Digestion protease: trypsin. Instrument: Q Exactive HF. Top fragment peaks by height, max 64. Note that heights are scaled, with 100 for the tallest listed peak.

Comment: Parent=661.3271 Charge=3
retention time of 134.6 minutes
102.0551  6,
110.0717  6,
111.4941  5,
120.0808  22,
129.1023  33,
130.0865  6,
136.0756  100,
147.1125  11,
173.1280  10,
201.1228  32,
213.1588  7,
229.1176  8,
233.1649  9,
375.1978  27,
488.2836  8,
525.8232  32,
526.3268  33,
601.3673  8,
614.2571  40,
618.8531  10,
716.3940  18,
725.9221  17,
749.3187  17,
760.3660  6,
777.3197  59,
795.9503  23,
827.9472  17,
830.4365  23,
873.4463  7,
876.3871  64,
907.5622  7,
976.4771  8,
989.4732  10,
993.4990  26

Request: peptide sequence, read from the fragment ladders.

The neutral mass of the precursor (m/z 661.3271, 3+) is 1980.959 Da.

In the y series, reading runs from the C-terminus and begins at water plus a proton (19.018):
y1 147.1125: +128.0947 = K
y3 375.1978: +228.0853 = a gap that fits M + P, or N + N (order open)
y4 488.2836: +113.0858 = L/I
y5 601.3673: +113.0837 = L/I
y6 716.3940: +115.0267 = D
y7 830.4365: +114.0425 = N
y8 993.4990: +163.0625 = Y
Delta (MH+ - last y): 988.47 = a gap, left open

b series, N-terminal residue first, counted from a proton (1.007):
b? 614.2571: +613.2498 = a gap, left open
b? 777.3197: +163.0626 = Y
b? 876.3871: +99.0674 = V
b? 989.4732: +113.0861 = L/I

That gives (613.2498 Da)YVLYNDLL(228.0853 Da)K; these steps do not settle the rest. Any L could be I.

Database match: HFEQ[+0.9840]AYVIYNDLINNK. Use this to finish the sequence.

- HFEQ[+0.9840]A: calculated 613.250, observed 613.2498
- NN: calculated 228.086, observed 228.0853
The whole peptide comes to 1980.958 Da, against 1980.959 measured.

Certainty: strong
Fragment assignments:
- imm(E), 102.0551
- imm(H), 110.0717
- imm(F), 120.0808
- y1-H2O, 129.1023
- y1-NH3, 130.0865
- imm(Y), 136.0756
- y1, 147.1125
- int. DL-CO, 201.1228
- int. VI, 213.1588
- int. DL, 229.1176
- y3, 375.1978
- y4, 488.2836
- y5, 601.3673
- b5, 614.2571
- y6, 716.3940
- b6, 777.3197
- y7, 830.4365
- b7, 876.3871
- y8-NH3, 976.4771
- b8, 989.4732
- y8, 993.4990